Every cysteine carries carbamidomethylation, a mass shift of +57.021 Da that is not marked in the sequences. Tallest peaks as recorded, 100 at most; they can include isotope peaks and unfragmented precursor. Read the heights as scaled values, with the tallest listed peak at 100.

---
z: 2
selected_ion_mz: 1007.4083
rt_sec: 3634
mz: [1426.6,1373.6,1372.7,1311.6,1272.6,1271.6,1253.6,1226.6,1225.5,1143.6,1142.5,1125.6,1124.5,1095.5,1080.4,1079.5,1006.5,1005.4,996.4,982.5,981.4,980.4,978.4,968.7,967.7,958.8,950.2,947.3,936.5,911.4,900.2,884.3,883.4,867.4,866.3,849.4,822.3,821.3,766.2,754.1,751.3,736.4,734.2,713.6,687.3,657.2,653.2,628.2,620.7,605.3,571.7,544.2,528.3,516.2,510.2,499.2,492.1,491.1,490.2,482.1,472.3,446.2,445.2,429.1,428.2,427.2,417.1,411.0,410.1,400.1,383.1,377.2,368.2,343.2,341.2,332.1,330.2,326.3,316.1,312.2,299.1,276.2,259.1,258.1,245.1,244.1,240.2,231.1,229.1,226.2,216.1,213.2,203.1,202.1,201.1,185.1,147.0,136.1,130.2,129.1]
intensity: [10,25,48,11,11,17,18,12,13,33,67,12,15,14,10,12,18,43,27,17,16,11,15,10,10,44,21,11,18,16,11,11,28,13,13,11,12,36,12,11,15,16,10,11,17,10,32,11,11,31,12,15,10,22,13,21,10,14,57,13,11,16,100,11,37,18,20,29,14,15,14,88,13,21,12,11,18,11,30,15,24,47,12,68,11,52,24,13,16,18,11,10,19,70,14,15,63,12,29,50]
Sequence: SNNEVTEHS(ph)DSEDLTEK (prob. 98%)
Elemental formula: C76H121N22O40P
Monoisotopic mass: 2012.7848 Da
Intensity explained: 54%
Organism: Saccharomyces cerevisiae
Residues whose order the peaks leave open: S1-N2, T6-H8
Annotation: [(129.1, "y1-18"), (147.0, "y1"), (185.1, "b2-17"), (202.1, "b2"), (258.1, "y2-18"), (276.2, "y2"), (299.1, "b3-17"), (316.1, "b3"), (377.2, "y3"), (417.1, "a4"), (427.2, "b4-18"), (428.2, "b4-17"), (429.1, "b4-17 M+1"), (445.2, "b4"), (446.2, "b4 M+1"), (472.3, "y4-18"), (490.2, "y4"), (491.1, "y4 M+1"), (516.2, "a5"), (544.2, "b5"), (605.3, "y5"), (628.2, "b6-17"), (734.2, "y6"), (821.3, "y7"), (822.3, "y7 M+1"), (883.4, "a8"), (911.4, "b8"), (936.5, "y8"), (958.8, "prec-98^2+"), (980.4, "b9-98"), (1095.5, "b10-98"), (1142.5, "y10-98"), (1143.6, "y10-98 M+1"), (1311.6, "b12-98"), (1372.7, "y12-98"), (1373.6, "y12-98 M+1")]

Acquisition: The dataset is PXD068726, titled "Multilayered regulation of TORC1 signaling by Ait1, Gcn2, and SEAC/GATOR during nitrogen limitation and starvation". Taxonomy: Saccharomyces cerevisiae. Peptides were generated by digestion with trypsin. The spectra were recorded on Orbitrap Fusion Lumos. Fragments were measured at unit resolution, so match them within 0.5 m/z.